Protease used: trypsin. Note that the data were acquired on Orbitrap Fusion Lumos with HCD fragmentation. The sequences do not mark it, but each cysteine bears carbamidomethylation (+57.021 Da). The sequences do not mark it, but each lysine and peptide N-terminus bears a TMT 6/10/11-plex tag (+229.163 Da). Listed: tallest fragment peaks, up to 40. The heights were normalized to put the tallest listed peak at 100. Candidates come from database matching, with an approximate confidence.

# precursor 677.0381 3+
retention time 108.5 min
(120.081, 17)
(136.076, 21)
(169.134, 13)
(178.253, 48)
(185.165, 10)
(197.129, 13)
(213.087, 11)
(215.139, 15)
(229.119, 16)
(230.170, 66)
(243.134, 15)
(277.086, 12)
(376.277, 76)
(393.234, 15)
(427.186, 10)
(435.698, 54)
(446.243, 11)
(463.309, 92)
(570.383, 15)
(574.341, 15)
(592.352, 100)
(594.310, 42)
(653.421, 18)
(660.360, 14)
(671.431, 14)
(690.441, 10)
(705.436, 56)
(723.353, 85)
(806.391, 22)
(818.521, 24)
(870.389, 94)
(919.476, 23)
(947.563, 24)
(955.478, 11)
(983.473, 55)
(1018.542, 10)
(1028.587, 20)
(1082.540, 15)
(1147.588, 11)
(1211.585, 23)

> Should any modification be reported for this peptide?
Yes, the following: oxidation on M5.

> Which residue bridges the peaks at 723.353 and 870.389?
With a residue mass of 147.035, methionine (M) with oxidation matches the gap of 147.036.

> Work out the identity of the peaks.
376.277 → y_1
463.309 → y_2
592.352 → y_3
705.436 → y_4
818.521 → y_5
947.563 → y_6
393.234 → b_1
594.310 → b_3
723.353 → b_4
870.389 → b_5
983.473 → b_6
1082.540 → b_7
1211.585 → b_8
574.341 → y_3-H2O
806.391 → b_5-CH4SO
919.476 → b_6-CH4SO
1018.542 → b_7-CH4SO
1147.588 → b_8-CH4SO
955.478 → a_6
215.139 → internal EL-CO
229.119 → internal VE
243.134 → internal EL
277.086 → internal EM(ox)
136.076 → immonium Y
230.170 → intact tag

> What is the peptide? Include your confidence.
1) YSNEM(ox)LVELIESK | 0.99

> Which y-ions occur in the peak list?
y1, y2, y3, y4, y5 and y6.

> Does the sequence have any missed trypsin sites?
No, none.

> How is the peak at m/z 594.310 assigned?
The ion b_3 gives the peak at m/z 594.310; it corresponds to the first 3 residues (YSN), charge 1+.